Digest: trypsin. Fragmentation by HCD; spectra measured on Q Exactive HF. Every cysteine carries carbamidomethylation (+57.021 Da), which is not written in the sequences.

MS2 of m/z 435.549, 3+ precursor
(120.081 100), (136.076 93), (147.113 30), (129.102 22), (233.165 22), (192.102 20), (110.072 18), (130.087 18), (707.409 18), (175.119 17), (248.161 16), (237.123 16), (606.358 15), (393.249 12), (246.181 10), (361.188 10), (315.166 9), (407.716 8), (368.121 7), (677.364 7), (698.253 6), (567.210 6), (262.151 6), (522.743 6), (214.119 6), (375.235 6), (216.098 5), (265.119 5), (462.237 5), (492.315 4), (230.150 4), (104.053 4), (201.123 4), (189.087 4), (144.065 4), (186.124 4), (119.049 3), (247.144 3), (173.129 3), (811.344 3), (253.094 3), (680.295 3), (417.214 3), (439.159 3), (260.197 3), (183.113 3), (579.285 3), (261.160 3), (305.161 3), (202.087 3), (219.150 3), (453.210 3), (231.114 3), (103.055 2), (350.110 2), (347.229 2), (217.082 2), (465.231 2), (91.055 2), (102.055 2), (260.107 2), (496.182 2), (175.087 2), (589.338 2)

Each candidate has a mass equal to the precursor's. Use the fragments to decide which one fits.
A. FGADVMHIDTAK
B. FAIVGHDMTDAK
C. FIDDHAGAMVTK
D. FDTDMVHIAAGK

C

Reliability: 0.99
Peak assignments:
y1: 147.113
y2: 248.161
y3: 347.229
y7: 677.364
y8^2: 407.716
y9^2: 465.231
y10^2: 522.743
y11^2: 579.285
b2: 261.160
y1-H2O: 129.102
y1-NH3: 130.087
y2-H2O: 230.150
a2: 233.165
internal GAM: 260.107
internal DDH: 368.121
internal DDHA: 439.159
immonium M: 104.053
immonium H: 110.072
immonium F: 120.081
Looks chimeric with: YTNVFVK (2+, m/z 435.74): y2 246.181, b2 265.119, y3 393.249, y4 492.315, y5 606.358, y6 707.409